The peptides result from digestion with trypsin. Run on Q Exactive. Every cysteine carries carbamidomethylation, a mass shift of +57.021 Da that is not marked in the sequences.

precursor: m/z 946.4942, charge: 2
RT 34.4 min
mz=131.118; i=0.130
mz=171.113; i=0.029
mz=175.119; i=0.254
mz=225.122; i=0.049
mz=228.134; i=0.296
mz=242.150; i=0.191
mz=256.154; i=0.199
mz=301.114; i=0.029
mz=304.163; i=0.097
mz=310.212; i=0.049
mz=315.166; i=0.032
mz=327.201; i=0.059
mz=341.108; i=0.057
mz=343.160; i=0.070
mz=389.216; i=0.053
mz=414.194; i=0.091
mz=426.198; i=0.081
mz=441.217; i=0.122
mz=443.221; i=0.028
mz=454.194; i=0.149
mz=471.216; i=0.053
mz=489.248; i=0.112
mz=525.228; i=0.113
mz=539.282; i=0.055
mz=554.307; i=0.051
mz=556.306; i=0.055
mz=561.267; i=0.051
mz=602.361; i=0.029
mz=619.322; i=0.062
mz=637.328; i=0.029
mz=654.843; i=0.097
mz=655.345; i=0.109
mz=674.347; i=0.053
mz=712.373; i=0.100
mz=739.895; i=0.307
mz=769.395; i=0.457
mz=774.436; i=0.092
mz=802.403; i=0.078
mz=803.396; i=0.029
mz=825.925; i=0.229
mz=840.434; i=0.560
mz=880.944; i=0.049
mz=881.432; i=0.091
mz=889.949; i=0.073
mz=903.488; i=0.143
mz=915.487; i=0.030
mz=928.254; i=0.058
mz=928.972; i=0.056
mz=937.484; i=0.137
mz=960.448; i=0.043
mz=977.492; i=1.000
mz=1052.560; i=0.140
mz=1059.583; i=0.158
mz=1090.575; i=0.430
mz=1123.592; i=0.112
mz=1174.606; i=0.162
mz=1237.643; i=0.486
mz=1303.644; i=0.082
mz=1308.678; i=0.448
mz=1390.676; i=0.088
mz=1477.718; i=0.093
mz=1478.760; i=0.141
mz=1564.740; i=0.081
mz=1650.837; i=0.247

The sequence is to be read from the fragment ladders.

Given a precursor m/z of 946.4942 and a charge of 2+, the neutral mass equals 1890.974 Da.

Series: y; read from: C-terminus; start: water plus a proton (19.018):
y1 175.119: +156.101 = R
y2 304.163: +129.044 = E
y3 441.217: +137.054 = H
y4 554.307: +113.090 = L/I
y6 712.373: +158.066 = a gap that may be A + S, or G + T (this step gives no order)
y7 769.395: +57.022 = G
y8 840.434: +71.039 = A
y9 977.492: +137.058 = H
y10 1090.575: +113.083 = L/I
y12 1308.678: +218.103 = a gap that may be A + F (this step gives no order)
y 1650.837: +342.159 = a stretch of undetermined residues
Interval from the last y ion to the full peptide (MH+): 241.14 = a gap that may be L/I + Q (this step gives no order)

Stepping through the b ions from the N-terminus, beginning from a proton (1.007):
b2 242.150: +241.143 = a gap that may be L/I + Q (this step gives no order)
b4 414.194: +172.044 = a gap that may be D + G (this step gives no order)
b5 471.216: +57.022 = G
b7 655.345: +184.129 = a gap that may be A + L/I (this step gives no order)
b8 802.403: +147.058 = F
b9 915.487: +113.084 = L/I
b10 1052.560: +137.073 = H
b11 1123.592: +71.032 = A
b 1237.643: +114.051 = maybe N, or G + G

The complement of y 1308.678 lies 113.09 from b 471.216: L/I
The complement of y 1308.678 lies 71.03 from b 655.345: A
The complement of y 712.373 lies 57.03 from b 1237.643: G
The complement of y 554.307 lies 101.04 from b 1237.643: T

Together the steps give [241.143][172.044]GLAFLHAGGTLHER, with each open stretch written as its mass. Leu and Ile weigh the same, so both are written L.

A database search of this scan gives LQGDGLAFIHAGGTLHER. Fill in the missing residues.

241.143: LQ, 241.143 by calculation
172.044: GD, 172.048 by calculation
Its calculated mass is 1890.970 Da, and the precursor gives 1890.974.

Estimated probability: 99%
What each peak is:
m/z 175.119: y1
m/z 304.163: y2
m/z 441.217: y3
m/z 554.307: y4
m/z 712.373: y6
m/z 769.395: y7
m/z 840.434: y8
m/z 977.492: y9
m/z 489.248: y9 2+
m/z 1090.575: y10
m/z 1308.678: y12
m/z 654.843: y12 2+
m/z 1478.760: y14
m/z 739.895: y14 2+
m/z 1650.837: y16
m/z 825.925: y16 2+
m/z 889.949: y17 2+
m/z 242.150: b2
m/z 414.194: b4
m/z 471.216: b5
m/z 655.345: b7
m/z 802.403: b8
m/z 915.487: b9
m/z 1052.560: b10
m/z 1123.592: b11
m/z 1237.643: b13
m/z 619.322: b13 2+
m/z 960.448: y9-NH3
m/z 880.944: y17-H2O 2+
m/z 881.432: y17-NH3 2+
m/z 225.122: b2-NH3
m/z 454.194: b5-NH3
m/z 637.328: b7-H2O
m/z 937.484: precursor-H2O 2+
m/z 171.113: internal-GL
m/z 301.114: internal-QGD
m/z 343.160: internal-GDGL
m/z 389.216: internal-GLAF